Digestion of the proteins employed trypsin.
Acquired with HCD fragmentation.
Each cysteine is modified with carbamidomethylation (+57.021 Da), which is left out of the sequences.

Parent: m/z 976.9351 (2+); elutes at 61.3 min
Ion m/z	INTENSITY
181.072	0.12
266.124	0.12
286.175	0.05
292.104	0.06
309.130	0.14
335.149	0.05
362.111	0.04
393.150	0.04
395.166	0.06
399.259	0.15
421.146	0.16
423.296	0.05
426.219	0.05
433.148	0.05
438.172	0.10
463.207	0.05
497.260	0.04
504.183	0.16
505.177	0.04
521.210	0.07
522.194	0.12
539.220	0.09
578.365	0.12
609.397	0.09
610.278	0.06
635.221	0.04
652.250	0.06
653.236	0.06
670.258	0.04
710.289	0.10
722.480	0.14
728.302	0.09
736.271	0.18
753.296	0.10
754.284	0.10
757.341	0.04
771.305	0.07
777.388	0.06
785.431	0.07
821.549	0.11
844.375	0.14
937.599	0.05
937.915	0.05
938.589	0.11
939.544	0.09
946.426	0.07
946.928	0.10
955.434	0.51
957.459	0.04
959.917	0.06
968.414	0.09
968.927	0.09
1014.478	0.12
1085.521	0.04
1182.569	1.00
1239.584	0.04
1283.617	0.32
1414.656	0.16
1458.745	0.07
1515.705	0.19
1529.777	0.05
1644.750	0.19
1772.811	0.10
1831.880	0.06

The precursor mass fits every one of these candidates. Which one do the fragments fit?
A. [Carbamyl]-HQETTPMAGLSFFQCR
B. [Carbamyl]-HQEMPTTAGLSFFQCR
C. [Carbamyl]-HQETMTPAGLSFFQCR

C, that is, [Carbamyl]-HQETMTPAGLSFFQCR.

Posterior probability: 0.99
Peak labels: 181.072 (b1), 292.104 (b2-NH3), 309.130 (b2), 335.149 (y2), 421.146 (b3-NH3), 438.172 (b3), 463.207 (y3), 521.210 (b4-H2O), 522.194 (b4-NH3), 539.220 (b4), 610.278 (y4), 652.250 (b5-H2O), 653.236 (b5-NH3), 670.258 (b5), 753.296 (b6-H2O), 754.284 (b6-NH3), 757.341 (y5), 771.305 (b6), 844.375 (y6), 957.459 (y7), 1014.478 (y8), 1085.521 (y9), 1182.569 (y10), 1283.617 (y11), 1414.656 (y12), 1515.705 (y13), 1644.750 (y14), 1772.811 (y15)